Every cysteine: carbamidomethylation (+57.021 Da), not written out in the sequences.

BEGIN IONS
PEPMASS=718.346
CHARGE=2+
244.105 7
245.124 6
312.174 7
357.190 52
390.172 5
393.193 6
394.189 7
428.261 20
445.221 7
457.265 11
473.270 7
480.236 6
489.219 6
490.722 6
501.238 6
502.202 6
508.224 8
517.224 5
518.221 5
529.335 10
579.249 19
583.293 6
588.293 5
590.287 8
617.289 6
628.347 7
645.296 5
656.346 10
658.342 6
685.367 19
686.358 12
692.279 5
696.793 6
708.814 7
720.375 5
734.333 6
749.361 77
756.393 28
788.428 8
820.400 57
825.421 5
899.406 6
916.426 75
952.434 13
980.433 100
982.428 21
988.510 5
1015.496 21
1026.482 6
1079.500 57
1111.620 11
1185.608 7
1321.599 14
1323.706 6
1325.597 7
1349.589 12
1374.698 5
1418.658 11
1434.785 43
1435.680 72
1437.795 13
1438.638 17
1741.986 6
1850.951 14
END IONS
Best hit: WGLVCAGLADM(ox)AR
Probability: 99%
Molecular formula: C61H98N18O18S2
Calculated mass: 1434.6748 Da
Matched intensity: 50%
Backbone bonds with an ion: 8 of 12
Organism: Mus musculus
Identified fragments:
980.433	y9
749.361	y7
1435.680	prec
1079.500	y10
820.400	y8
357.190	b3
1015.496	y10-64
685.367	y7-64
579.249	y5
508.224	y4
628.347	y6-64
1185.608	y12-64
244.105	b2
393.193	y3
490.722	y9^2
588.293	y11-17^2

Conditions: Sample: Mus musculus. Conditions of this sample: material: sperm from caudal epididymis; time: 8 weeks old; multiplexed genotypes: Tmem232 knockout and wild type. Proteolytic enzyme: trypsin. Run on timsTOF Pro. Fragment m/z values are singly charged equivalents where a charge could be assigned, and as recorded otherwise.